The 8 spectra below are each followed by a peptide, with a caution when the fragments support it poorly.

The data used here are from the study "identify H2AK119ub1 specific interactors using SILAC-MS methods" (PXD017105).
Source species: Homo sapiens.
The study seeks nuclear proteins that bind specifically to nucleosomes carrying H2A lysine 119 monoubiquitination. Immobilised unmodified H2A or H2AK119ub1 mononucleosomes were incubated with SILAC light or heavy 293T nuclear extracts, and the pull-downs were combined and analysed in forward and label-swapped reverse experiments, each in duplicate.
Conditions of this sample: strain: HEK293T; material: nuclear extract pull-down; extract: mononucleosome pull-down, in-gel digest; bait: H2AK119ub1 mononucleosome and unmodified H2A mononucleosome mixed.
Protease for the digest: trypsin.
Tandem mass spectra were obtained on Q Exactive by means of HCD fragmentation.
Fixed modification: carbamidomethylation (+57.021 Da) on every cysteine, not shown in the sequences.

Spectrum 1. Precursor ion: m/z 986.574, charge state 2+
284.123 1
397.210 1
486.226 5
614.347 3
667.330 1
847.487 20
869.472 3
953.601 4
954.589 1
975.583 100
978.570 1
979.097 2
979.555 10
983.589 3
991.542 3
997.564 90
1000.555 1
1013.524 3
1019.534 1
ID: AFHRASLLTVHKVVHTR
ID confidence: 0.30
Also possible: none
Interpreted peaks: y8 975.583, b9-H2O 979.555, b9 997.564

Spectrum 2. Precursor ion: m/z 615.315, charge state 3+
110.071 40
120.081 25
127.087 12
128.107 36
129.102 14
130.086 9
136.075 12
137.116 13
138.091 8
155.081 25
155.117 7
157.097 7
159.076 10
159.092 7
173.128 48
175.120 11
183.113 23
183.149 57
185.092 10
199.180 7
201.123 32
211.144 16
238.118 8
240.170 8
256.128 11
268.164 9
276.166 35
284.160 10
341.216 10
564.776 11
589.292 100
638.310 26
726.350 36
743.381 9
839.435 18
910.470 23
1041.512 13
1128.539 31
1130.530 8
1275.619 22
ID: VTTGPIFSMALHPSETR
ID confidence: 0.99
Also possible: none
Monoisotopic mass: 1842.9298 Da
Bond coverage: 11 of 16
Protein: WD repeat-containing protein 76 (WDR76, Q9H967)
Interpreted peaks: imm. H 110.071, imm. F 120.081, internal GP-CO 127.087, internal GP 155.081, internal PS-CO 157.097, internal TG 159.076, a2 173.128, y1 175.120, b2-H2O 183.113, internal PI-CO 183.149, internal PS 185.092, b2 201.123, internal PI 211.144, internal TGP-H2O 238.118, internal TGP 256.128, internal GPI 268.164, y2 276.166, b3-H2O 284.160, y10++ 564.776, y5 589.292, y11++ 638.310, y6 726.350, y13++ 743.381, y7 839.435, y8 910.470, y9 1041.512, y10 1128.539, y11 1275.619

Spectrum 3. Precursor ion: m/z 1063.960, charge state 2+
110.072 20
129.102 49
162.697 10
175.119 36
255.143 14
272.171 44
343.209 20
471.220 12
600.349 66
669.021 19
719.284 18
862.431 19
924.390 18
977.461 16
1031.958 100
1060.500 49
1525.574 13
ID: SKGESDDFHM[Oxidation]DFDSAVAPR
ID confidence: 0.90
Also possible: none
Monoisotopic mass: 2125.9011 Da
Bond coverage: 6 of 18
Protein: DNA topoisomerase 2-alpha (TOP2A, P11388)
Interpreted peaks: imm. H 110.072, y1 175.119, b3-H2O 255.143, y2 272.171, y3 343.209, b5-H2O 471.220, y6 600.349, b7 719.284, y9 977.461, p-CH4SO++ 1031.958, y10-CH4SO 1060.500

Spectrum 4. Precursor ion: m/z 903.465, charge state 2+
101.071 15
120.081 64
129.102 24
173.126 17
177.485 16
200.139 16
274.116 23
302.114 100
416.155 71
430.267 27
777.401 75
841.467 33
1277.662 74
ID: DWNIPFKQPSYPSVK
ID confidence: 0.90
Also possible: none
Monoisotopic mass: 1804.9148 Da
Bond coverage: 4 of 14
Protein: MKI67 FHA domain-interacting nucleolar phosphoprotein (NIFK, Q9BYG3)
Interpreted peaks: imm. Q 101.071, imm. F 120.081, y1-H2O 129.102, a2 274.116, b2 302.114, b3 416.155, y4 430.267, y7 777.401

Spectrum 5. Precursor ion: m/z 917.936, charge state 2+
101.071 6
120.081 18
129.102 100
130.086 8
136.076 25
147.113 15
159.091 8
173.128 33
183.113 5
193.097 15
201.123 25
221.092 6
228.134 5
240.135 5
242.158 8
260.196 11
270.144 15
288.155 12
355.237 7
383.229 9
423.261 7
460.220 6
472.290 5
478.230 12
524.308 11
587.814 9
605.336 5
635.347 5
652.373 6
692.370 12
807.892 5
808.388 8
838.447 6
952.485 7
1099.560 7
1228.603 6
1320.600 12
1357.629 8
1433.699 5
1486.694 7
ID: GYKEEEFNWQTYLK
ID confidence: 0.99
Also possible: none
Monoisotopic mass: 1833.8574 Da
Bond coverage: 12 of 13
Protein: Lethal(3)malignant brain tumor-like protein 3 (L3MBTL3, Q96JM7)
Interpreted peaks: imm. Q 101.071, imm. F 120.081, y1-H2O 129.102, y1-NH3 130.086, imm. Y 136.076, y1 147.113, imm. W 159.091, a2 193.097, b2 221.092, y2 260.196, y3 423.261, b4-H2O 460.220, b4 478.230, y4 524.308, y5-NH3 635.347, y5 652.373, y12++ 807.892, y12++ isotope 808.388, y6 838.447, y7 952.485, y8 1099.560, y9 1228.603, y10 1357.629, y11 1486.694

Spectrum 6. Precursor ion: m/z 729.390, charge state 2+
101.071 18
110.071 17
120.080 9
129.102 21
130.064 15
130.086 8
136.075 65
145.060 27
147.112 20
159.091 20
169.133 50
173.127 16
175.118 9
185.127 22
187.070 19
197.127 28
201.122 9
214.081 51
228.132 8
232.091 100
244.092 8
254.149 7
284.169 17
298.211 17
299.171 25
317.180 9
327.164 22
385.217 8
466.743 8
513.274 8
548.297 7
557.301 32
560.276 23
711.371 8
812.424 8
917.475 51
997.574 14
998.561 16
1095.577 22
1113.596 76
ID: SGSLPVGTFVQTHK
ID confidence: 0.99
Also possible: none
Monoisotopic mass: 1456.7674 Da
Bond coverage: 8 of 13
Protein: Transcription elongation factor A N-terminal and central domain-containing protein 2 (TCEANC2, Q96MN5)
Interpreted peaks: imm. Q 101.071, imm. H 110.071, imm. F 120.080, y1-H2O 129.102, y1-NH3 130.086, b2 145.060, y1 147.112, internal PV-CO 169.133, internal SL-CO 173.127, internal PV 197.127, internal SL 201.122, b3-H2O 214.081, internal VQ 228.132, b3 232.091, internal PVG 254.149, y2 284.169, b4-H2O 327.164, y3 385.217, y4 513.274, y10-H2O++ 548.297, y10++ 557.301, y8 917.475, y10-H2O 1095.577, y10 1113.596

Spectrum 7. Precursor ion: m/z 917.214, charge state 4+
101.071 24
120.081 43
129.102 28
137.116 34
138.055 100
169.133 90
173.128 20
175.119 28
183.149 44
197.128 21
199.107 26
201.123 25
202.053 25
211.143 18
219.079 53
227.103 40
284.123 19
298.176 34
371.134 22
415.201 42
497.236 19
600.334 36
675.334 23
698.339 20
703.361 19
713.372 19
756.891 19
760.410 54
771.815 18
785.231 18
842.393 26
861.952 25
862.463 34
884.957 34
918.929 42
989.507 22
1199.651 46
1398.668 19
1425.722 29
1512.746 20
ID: AM[Oxidation]PVPTTPEFQSPVTTDQPISPEPITQPSCIKR
ID confidence: 0.90
Also possible: none
Monoisotopic mass: 3664.8117 Da
Bond coverage: 9 of 32
Protein: Mediator of DNA damage checkpoint protein 1 (MDC1, Q14676)
Interpreted peaks: imm. Q 101.071, imm. F 120.081, y1 175.119, b2 219.079, internal VPT 298.176, b4 415.201, y10++ 600.334, y12++ 713.372, y13++ 756.891, y6 760.410, y15++ 861.952, y8 989.507, y10 1199.651

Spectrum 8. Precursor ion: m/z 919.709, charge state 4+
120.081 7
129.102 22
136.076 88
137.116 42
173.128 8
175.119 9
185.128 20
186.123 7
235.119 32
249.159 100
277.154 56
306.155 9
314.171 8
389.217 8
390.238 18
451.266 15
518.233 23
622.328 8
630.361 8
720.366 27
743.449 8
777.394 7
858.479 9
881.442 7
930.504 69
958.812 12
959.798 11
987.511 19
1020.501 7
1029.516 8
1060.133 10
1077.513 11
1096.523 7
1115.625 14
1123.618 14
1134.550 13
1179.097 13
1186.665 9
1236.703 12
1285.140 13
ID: YILAEPDPHAPDPEKLELDCWAGKPIPGDLYR
ID confidence: 0.90
Also possible: none
Monoisotopic mass: 3674.8079 Da
Bond coverage: 11 of 31
Protein: Set1/Ash2 histone methyltransferase complex subunit ASH2 (ASH2L, Q9UBL3)
Interpreted peaks: imm. Y 136.076, y1 175.119, internal LA 185.128, internal GK 186.123, internal PH 235.119, a2 249.159, b2 277.154, internal PHA 306.155, internal LAE 314.171, b3 390.238, y3 451.266, internal PDPHA 518.233, y6 720.366, b8-H2O 881.442, y8 930.504, y25+++ 958.812, y10 1115.625, y20++ 1179.097, y11 1186.665, y22++ 1285.140